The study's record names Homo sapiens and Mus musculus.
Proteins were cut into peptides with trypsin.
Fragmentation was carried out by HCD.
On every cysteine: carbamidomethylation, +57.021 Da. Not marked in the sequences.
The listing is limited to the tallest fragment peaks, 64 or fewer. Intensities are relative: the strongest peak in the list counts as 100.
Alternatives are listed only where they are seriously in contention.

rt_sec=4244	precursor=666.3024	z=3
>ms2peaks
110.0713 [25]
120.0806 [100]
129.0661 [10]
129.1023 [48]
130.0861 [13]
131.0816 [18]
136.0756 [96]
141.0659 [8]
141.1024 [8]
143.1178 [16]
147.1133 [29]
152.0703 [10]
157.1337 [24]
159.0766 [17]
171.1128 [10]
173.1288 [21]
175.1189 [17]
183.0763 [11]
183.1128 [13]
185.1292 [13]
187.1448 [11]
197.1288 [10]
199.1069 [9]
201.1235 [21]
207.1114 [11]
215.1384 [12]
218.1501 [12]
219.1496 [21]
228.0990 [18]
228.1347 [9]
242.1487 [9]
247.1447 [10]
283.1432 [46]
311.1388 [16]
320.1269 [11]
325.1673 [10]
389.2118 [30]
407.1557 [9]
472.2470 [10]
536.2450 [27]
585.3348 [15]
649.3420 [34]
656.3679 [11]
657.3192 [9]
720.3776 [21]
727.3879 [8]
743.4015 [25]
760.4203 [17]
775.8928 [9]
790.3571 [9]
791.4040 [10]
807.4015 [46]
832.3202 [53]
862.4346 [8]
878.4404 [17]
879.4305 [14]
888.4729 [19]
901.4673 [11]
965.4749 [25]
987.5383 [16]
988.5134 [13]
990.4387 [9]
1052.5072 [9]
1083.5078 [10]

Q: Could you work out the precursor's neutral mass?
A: From (m/z − 1.00728) × 3 we get 1995.885 Da.

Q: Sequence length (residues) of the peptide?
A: 19 amino acid residues.

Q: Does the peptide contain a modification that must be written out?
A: Yes. Mods: oxidation on M15.

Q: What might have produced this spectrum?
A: YFDSFGDLSSASAIM(ox)GNAK (near certain, 99%)

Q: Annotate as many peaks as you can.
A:
ion	m/z
y1	147.1133
y2	218.1501
y4	389.2118
y5	536.2450
y6	649.3420
y6(2+)	325.1673
y7	720.3776
y8	807.4015
y9	878.4404
y10	965.4749
y11	1052.5072
b2	311.1388
b7	832.3202
y1-H2O	129.1023
y1-NH3	130.0861
y2-NH3	201.1235
y6-CH4SO	585.3348
y8-CH4SO	743.4015
a2	283.1432
internal-SA-CO	131.0816
internal-SA-H2O	141.0659
internal-AI-CO	157.1337
internal-SA	159.0766
internal-AI	185.1292
internal-FGD	320.1269
internal-DSFG	407.1557
F immonium	120.0806
Y immonium	136.0756

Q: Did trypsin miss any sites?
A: Missed cleavages: none.

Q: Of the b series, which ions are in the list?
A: b2 and b7.

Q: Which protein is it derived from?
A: Hemoglobin subunit beta-1 (Hbb-b1, P02088, Mus musculus), residues 42 to 60 (shared; other genes: 3).